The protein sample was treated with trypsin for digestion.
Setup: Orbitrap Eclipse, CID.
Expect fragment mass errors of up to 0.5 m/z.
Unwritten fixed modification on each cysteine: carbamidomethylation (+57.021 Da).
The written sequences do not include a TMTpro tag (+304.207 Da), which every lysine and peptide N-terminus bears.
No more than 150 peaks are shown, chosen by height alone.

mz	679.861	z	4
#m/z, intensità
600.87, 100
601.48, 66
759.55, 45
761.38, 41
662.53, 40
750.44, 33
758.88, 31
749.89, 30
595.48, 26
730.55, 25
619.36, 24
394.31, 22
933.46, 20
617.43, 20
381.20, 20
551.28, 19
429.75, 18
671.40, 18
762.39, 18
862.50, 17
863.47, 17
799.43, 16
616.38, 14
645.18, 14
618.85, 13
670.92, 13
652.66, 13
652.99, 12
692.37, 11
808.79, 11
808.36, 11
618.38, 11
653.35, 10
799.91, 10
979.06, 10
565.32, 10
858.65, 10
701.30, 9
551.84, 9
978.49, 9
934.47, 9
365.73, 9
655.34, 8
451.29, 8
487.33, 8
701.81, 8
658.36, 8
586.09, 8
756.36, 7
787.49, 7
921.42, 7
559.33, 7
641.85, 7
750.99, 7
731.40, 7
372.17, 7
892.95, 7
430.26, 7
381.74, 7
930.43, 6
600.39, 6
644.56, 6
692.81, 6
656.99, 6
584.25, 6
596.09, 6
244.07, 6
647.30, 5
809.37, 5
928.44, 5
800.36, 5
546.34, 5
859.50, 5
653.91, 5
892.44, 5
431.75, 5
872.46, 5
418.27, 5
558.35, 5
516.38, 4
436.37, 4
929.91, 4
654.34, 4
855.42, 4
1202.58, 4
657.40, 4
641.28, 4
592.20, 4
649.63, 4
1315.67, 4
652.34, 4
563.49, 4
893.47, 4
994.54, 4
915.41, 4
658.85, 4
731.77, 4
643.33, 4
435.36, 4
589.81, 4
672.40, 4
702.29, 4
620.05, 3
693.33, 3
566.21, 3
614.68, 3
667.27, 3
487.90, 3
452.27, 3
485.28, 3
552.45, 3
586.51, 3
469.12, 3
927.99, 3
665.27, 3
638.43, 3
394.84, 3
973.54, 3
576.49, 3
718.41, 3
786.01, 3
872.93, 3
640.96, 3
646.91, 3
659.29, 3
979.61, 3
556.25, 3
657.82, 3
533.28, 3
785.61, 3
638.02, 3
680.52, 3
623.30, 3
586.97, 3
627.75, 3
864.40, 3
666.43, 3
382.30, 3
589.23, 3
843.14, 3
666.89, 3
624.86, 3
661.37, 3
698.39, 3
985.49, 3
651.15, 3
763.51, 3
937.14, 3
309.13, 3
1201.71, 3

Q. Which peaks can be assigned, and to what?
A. y5 = 565.32, y7 +PV = 761.38, y7++ = 381.20, y8 +T = 862.50, y9 +A = 933.46, y13++ = 652.99, y14++ +P = 701.30, y15++ +D = 758.88, y16++ +V = 808.79, b2 +LQ = 546.34, b3 +A = 617.43, b4 +I = 730.55, b4++ = 365.73, b5 +G = 787.49, b5++ = 394.31, b6 +A = 858.65, b7 +D = 973.54, b7++ = 487.33, b9++ +QV = 600.87, b10 +D = 1315.67, b17++ = 978.49, y14-H2O++ = 692.37, y15-H2O++ = 749.89, y16-H2O++ = 799.43, y5 13C = 566.21, b3 13C = 618.38, b4 13C = 731.40, y7 13C = 762.39, b6 13C = 859.50, y9 13C = 934.47

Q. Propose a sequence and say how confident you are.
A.
* LQAIGADQVDPGTNVATPVFDGAR, very high, 99%

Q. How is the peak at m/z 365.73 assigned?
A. The ion observed at m/z 365.73 is b4++. It represents the first 4 residues (LQAI), charge 2+.